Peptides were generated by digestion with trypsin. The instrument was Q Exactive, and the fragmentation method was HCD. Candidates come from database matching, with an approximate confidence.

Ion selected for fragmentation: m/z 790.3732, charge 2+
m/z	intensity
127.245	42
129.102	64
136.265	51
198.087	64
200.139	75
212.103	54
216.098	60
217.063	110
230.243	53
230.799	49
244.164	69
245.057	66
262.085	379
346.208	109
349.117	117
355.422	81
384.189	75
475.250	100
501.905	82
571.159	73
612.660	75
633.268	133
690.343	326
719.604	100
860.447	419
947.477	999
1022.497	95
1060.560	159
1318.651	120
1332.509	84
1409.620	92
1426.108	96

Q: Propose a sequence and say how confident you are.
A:
1. M(+15.99)NSGNISGLTNEQAK: 99%

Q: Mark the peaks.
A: 129.10 y1-H2O, 198.09 b2-CH4SO, 200.14 y2-H2O, 216.10 int(TN), 245.06 b2-NH3, 262.09 b2, 346.21 y3, 349.12 b3, 475.25 y4, 633.27 b6, 690.34 y6, 860.45 y8, 947.48 y9, 1060.56 y10, 1318.65 y13

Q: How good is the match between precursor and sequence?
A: Calculated m/z: 790.3727; error: +0.7 ppm.

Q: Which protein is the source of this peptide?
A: Light-harvesting protein (THSYN_31000, A0A2K8UIG6), residues 1 to 15.

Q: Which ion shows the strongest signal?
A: The identity of the m/z 947.477 peak is y9: the last 9 residues (SGLTNEQAK), charge 1+.

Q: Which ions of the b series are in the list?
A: b2, b3 and b6.